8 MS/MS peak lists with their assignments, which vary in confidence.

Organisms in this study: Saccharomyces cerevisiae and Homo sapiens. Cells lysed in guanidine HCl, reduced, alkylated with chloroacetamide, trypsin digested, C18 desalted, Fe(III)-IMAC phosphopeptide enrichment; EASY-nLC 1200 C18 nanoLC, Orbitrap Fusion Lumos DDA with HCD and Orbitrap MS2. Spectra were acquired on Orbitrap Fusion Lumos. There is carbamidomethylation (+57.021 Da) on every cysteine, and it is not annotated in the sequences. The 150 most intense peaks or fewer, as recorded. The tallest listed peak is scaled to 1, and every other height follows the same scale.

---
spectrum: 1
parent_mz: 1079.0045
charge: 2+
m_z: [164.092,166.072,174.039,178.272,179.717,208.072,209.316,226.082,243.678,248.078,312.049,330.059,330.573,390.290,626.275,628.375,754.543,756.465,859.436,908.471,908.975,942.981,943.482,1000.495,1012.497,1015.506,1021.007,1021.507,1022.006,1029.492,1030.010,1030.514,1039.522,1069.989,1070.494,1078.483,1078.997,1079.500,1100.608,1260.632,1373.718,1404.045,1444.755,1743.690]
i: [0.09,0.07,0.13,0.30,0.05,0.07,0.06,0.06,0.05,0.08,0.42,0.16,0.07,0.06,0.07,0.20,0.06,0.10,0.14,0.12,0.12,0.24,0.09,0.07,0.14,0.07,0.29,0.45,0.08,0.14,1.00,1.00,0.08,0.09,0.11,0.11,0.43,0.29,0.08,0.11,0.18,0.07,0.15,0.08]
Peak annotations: no assignments
Top candidate: no confident match
Precursor neutral mass: 2155.994 Da

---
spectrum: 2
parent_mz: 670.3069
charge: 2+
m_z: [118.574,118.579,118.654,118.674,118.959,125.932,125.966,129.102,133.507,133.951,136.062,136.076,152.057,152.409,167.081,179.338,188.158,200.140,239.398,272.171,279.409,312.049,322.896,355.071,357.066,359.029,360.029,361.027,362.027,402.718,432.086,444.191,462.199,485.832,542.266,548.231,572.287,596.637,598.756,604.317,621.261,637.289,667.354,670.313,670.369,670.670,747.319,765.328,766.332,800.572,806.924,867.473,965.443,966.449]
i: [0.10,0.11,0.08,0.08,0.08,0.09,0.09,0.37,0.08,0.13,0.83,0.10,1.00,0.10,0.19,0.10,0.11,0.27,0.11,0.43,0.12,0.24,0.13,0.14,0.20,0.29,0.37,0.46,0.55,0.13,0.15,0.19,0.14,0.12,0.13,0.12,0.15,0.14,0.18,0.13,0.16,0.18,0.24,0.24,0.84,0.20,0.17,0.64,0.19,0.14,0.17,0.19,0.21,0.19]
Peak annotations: no assignments
Top candidate: no reliable match
Precursor neutral mass: 1338.599 Da

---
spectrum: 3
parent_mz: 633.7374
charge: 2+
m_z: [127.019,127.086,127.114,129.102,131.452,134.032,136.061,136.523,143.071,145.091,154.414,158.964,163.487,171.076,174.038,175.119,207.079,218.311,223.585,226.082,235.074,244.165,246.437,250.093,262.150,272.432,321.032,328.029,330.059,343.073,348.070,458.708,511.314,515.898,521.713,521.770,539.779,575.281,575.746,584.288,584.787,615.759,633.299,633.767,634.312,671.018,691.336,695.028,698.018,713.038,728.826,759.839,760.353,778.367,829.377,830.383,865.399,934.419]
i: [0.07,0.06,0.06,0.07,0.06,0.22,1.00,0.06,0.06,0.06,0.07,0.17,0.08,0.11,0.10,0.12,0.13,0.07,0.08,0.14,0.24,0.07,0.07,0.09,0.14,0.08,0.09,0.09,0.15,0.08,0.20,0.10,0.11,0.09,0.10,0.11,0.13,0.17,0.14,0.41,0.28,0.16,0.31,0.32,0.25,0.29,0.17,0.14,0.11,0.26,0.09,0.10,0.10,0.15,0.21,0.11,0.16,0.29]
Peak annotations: y1 (175.119), y2 (262.150), y7 (691.336), y8 (778.367), y9 (865.399), b2 (235.074), y8-H2O (760.353), y10-H3PO4 (934.419), b2-CH4SO (171.076), a2 (207.079)
Top candidate: M(ox)SS(ph)SSGGDSISR
Certainty: 0.90
Next best: M(ox)SSS(ph)SGGDSISR (prob. 0.05)
Calculated mass: 1265.4595 Da | Precursor mass error: +0.6 ppm | Precursor neutral mass: 1265.460 Da

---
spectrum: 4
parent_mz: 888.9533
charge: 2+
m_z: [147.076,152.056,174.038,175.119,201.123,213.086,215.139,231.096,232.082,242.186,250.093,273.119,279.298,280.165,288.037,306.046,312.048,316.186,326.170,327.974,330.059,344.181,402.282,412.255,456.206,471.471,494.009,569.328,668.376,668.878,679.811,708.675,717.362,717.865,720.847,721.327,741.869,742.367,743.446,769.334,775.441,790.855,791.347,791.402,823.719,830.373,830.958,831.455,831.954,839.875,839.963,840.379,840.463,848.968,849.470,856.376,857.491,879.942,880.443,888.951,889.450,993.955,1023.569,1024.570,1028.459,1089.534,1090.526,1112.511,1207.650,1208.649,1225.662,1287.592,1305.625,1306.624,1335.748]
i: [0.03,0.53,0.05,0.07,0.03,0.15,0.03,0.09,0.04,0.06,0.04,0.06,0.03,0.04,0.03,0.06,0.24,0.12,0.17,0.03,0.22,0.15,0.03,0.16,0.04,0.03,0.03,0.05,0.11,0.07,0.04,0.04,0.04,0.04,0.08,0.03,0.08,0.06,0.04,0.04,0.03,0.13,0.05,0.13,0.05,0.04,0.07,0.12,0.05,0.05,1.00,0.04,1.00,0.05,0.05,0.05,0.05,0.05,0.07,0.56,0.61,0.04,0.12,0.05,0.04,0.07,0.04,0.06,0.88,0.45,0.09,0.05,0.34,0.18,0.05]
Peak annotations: y1 (175.119), y3 (402.282), y6 (743.446), y7 (857.491), y11 (1305.625), y12++ (717.362), b2 (231.096), b3 (344.181), b5 (569.328), y9-H3PO4 (1023.569), y11-H3PO4 (1207.650), y12-H3PO4 (1335.748), y12-H3PO4++ (668.376), y14-H3PO4++ (775.441), b2-H2O (213.086), b3-H2O (326.170), a3 (316.186), precursor-H3PO4++ (839.963), precursor-H2O++ (879.942), precursor-NH3++ (880.443), precursor++ (888.951), TI internal (215.139), IK internal (242.186), y12-H3PO4++ M+1 (668.878), y12++ M+1 (717.865), precursor-H3PO4++ M+1 (840.463), precursor++ M+1 (889.450), y9-H3PO4 M+1 (1024.570), y11-H3PO4 M+1 (1208.649), y11 M+1 (1306.624)
Top candidate: (ac)-STIKPSPS(ph)NNNLKVR
Certainty: 0.75
Next best: (ac)-STIKPS(ph)PSNNNLKVR (prob. 0.25)
Precursor neutral mass: 1775.892 Da

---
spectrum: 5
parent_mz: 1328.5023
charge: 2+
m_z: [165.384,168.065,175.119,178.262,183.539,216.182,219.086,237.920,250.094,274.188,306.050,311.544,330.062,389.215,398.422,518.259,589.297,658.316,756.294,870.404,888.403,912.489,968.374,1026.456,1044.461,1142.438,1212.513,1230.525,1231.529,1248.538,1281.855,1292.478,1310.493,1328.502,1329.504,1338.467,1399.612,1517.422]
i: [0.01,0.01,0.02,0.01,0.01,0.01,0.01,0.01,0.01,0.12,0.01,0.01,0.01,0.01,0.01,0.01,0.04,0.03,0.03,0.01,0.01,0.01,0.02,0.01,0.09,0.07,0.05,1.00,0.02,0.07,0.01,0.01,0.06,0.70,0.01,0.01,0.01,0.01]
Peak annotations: no assignments
Top candidate: not identified
Precursor neutral mass: 2654.990 Da

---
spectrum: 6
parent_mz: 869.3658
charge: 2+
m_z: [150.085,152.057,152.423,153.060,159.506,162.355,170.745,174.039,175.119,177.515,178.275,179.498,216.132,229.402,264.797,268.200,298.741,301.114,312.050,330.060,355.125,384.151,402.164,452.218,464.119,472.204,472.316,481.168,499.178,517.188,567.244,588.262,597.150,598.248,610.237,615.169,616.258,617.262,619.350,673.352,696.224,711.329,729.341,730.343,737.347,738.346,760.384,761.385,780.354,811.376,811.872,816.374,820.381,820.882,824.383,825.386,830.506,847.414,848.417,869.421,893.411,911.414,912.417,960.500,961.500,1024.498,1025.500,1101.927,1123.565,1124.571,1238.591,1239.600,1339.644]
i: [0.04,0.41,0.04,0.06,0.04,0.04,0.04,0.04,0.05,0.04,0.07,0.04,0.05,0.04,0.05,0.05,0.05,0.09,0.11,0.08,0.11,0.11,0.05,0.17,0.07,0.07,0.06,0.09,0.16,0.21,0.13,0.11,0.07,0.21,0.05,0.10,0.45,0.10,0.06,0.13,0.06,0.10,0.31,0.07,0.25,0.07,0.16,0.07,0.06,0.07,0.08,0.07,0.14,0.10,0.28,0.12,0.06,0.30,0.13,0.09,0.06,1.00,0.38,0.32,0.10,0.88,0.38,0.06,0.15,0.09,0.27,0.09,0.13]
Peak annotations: y4 (452.218), y5 (567.244), y7 (737.347), y8 (824.383), y9 (911.414), y10 (1024.498), y11 (1123.565), y12 (1238.591), y13 (1339.644), b6 (615.169), y7-CH4SO (673.352), y8-CH4SO (760.384), y9-CH4SO (847.414), y9-H2O (893.411), y10-CH4SO (960.500), b4-H3PO4 (301.114), b5-H3PO4 (402.164), b6-H3PO4 (517.188), b6-H2O (597.150), b7-H3PO4 (616.258), b7-H2O (696.224), b8-H3PO4 (729.341), b9-H3PO4 (816.374), precursor-H3PO4++ (820.381), b7-H3PO4 M+1 (617.262), b8-H3PO4 M+1 (730.343), y7 M+1 (738.346), y8-CH4SO M+1 (761.385), precursor-H3PO4++ M+1 (820.882), y8 M+1 (825.386), y9-CH4SO M+1 (848.417), y9 M+1 (912.417), y10-CH4SO M+1 (961.500), y10 M+1 (1025.500), y11 M+1 (1124.571), y12 M+1 (1239.600)
Top candidate: SGS(ph)STDVLSSGIDSM(ox)AK
Certainty: 0.35
Next best: S(ph)GSSTDVLSSGIDSM(ox)AK (prob. 0.35); SGSS(ph)TDVLSSGIDSM(ox)AK (prob. 0.25)
Precursor neutral mass: 1736.717 Da

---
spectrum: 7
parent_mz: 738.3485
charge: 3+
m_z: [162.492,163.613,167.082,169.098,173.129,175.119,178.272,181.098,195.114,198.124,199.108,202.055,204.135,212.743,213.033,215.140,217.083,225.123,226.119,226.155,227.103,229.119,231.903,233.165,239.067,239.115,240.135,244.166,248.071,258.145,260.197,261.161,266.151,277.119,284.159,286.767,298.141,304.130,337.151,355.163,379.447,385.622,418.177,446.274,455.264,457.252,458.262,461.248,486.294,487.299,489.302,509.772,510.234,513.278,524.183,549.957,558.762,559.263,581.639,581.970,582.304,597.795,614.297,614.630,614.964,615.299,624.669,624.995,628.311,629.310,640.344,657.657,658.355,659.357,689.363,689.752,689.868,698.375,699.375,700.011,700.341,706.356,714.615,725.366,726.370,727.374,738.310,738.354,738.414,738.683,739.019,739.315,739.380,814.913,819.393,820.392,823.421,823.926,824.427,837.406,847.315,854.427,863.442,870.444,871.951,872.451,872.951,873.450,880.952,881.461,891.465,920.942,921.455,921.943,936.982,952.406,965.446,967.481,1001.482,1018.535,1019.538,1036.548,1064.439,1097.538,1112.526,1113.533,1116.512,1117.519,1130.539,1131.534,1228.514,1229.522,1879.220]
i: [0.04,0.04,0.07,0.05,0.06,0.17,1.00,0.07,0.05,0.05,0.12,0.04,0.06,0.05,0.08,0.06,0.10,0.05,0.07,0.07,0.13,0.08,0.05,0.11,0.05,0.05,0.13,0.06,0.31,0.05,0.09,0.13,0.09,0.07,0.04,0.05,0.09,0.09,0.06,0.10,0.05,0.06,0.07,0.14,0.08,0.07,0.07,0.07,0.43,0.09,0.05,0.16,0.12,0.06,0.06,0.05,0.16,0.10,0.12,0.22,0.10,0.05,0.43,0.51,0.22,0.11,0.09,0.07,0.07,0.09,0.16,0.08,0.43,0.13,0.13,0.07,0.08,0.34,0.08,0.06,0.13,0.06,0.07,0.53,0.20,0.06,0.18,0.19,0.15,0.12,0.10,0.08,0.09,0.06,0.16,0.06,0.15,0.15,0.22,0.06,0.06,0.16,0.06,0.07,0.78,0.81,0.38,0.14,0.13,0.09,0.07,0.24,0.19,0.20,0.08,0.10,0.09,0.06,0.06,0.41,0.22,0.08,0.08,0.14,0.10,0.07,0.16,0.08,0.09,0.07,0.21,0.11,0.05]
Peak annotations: no assignments
Top candidate: none found
Precursor neutral mass: 2212.024 Da

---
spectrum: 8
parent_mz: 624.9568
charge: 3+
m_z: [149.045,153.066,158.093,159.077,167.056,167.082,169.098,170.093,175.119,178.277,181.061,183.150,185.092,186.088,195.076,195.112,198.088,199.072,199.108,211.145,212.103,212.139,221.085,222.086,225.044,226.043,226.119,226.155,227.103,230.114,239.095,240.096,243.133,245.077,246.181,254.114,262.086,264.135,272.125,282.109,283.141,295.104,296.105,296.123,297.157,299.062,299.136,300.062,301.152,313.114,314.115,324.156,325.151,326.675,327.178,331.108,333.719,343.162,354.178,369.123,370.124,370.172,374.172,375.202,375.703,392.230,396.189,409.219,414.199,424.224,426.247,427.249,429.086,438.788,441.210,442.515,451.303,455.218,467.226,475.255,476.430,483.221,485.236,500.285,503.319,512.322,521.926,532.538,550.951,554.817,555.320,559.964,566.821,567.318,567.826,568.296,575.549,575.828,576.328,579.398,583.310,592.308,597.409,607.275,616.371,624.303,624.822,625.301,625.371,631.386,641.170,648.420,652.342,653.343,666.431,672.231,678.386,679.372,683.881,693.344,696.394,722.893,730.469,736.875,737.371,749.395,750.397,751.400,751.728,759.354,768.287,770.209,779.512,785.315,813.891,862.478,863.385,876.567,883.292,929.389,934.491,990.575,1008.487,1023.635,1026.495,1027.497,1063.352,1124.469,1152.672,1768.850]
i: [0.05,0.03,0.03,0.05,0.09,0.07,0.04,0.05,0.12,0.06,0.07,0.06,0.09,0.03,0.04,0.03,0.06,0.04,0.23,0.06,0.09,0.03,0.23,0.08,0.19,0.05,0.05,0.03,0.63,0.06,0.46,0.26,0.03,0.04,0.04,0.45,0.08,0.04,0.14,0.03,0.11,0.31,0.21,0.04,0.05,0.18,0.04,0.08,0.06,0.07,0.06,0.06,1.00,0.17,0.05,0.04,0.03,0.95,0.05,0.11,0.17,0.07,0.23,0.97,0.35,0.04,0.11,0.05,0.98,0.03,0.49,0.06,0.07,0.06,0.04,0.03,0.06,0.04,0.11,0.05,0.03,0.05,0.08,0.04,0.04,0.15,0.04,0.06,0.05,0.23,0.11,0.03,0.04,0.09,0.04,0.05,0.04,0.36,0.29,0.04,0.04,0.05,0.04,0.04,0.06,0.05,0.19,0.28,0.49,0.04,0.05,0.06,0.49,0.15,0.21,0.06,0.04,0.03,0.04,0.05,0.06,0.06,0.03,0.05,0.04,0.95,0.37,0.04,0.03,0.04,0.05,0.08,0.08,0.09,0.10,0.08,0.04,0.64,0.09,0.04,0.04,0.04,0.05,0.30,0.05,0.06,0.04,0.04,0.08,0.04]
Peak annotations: y1 (175.119), y4 (426.247), y6 (652.342), y6++ (326.675), y7 (749.395), y7++ (375.202), y8 (862.478), y9 (990.575), y13++ (722.893), b2 (262.086), b3 (429.086), b5 (641.170), b6 (770.209), b7 (883.292), b9 (1124.469), y1-NH3 (158.093), y4-NH3 (409.219), b2-CH4SO (198.088), b3-H3PO4 (331.108), b6-H3PO4 (672.231), b7-H3PO4 (785.315), b9-H3PO4 (1026.495), PPE internal (324.156), PDEI internal (455.218), PDEIK internal (583.310), PDEIKI internal (696.394), y6++ M+1 (327.178), y7++ M+1 (375.703), y4 M+1 (427.249), y6 M+1 (653.343), y7 M+1 (750.397), y7 M+2 (751.400), b9-H3PO4 M+1 (1027.497)
Top candidate: NM(ox)S(ph)PDEIKIPPEPPGR
Certainty: 0.99
Calculated mass: 1871.8489 Da | Precursor mass error: -0.2 ppm | Precursor neutral mass: 1871.849 Da